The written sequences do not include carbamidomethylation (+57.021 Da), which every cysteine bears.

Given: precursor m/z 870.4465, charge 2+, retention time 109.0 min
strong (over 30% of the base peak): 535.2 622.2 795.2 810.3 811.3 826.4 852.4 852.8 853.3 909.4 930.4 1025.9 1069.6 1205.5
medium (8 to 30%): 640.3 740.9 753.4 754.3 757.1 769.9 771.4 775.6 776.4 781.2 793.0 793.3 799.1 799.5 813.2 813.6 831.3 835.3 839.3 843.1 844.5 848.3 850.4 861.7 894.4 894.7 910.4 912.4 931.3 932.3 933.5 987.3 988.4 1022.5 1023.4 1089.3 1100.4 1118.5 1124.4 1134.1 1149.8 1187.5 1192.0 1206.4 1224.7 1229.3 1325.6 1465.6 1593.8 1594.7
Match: DDALTTTLVGMSFLQK (very high)
Modifications: none
Mass error: -1.5 ppm
Share of listed intensity explained: 45%
Backbone bonds with an ion: 9 of 15
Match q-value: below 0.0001
Neutral mass: 1738.878 Da
Order not fixed by the main ion series: D1-L4, F13-L14
Peak identities:
ion	m/z
y(4)	535.2
y(5)	622.2
y(6)	753.4
y(7)	810.3
y(8)	909.4
y(9)	1022.5
y(12)	1325.6
b(8)	831.3
b(9)	930.4
b(10)	987.3
b(11)	1118.5
b(12)	1205.5
b(14)	1465.6
b(15)	1593.8
y(7)-NH3	793.3
b(9)-H2O	912.4
b(11)-H2O	1100.4
b(12)-H2O	1187.5
b(8)-H2O or y(15)²⁺	813.2
y(6) iso1	754.3
y(7) iso1	811.3
y(8) iso1	910.4
b(9) iso1	931.3
b(12) iso1	1206.4
b(15) iso1	1594.7

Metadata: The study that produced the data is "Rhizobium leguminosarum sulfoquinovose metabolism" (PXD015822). Source species: Rhizobium cf. leguminosarum. Conditions of this sample: material: whole cell lysate; treatment: sulfoquinovose. For digestion, trypsin was used. Spectra were acquired by CID fragmentation; the instrument was LTQ Orbitrap Elite. Fragment tolerance: 0.5 m/z.